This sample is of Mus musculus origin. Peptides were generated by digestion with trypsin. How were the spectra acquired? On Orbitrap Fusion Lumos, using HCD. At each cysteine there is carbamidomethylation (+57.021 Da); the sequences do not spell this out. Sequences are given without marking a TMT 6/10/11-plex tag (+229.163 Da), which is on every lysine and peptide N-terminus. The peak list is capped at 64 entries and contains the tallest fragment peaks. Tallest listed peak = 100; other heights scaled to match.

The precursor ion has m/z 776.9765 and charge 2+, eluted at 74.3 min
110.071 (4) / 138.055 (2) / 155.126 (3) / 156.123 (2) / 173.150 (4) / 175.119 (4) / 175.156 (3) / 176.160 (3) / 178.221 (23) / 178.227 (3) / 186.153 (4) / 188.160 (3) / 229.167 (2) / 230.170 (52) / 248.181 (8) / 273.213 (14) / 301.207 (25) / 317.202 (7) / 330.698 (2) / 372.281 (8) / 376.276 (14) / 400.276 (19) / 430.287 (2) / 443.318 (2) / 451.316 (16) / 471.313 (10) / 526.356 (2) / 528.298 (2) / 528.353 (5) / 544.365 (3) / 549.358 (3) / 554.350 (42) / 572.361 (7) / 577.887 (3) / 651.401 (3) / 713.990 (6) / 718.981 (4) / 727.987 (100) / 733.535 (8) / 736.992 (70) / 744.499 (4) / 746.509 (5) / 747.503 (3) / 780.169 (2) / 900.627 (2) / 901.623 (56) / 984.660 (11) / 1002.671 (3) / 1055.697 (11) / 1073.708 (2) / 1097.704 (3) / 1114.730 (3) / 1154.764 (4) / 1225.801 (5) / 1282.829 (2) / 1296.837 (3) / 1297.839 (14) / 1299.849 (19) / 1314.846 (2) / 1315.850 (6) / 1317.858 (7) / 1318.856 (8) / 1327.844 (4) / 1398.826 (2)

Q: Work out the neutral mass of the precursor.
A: Subtract 1.00728 from the m/z and multiply the result by 2: 1551.938 Da.

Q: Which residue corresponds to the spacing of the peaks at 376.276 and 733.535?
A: The step is 357.259; lysine (K) with a TMT 6/10/11-plex tag has residue mass 357.258 and matches it.

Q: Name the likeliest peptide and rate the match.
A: AVAT[Phospho]PAKK - 99%

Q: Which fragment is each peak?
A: 230.170 is cleaved tag | 273.213 is a1 | 301.207 is b1 | 372.281 is a2 | 376.276 is y1 | 400.276 is b2 | 443.318 is a3 | 451.316 is y4^2 | 471.313 is b3 | 526.356 is internal-PAK | 528.353 is y6-H3PO4^2 | 554.350 is b4-H3PO4 | 577.887 is y7-H3PO4^2 | 651.401 is b5-H3PO4 | 727.987 is precursor-H3PO4^2 | 733.535 is y2 | 901.623 is y4 | 984.660 is y5-H3PO4 | 1055.697 is y6-H3PO4 | 1154.764 is y7-H3PO4

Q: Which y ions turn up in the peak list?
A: y1, y2 and y4.

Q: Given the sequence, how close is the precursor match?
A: The deviation from the calculated m/z of 776.9752 is +1.7 ppm.

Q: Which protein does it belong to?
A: Nucleolin (Ncl, P09405), residues 89 to 96.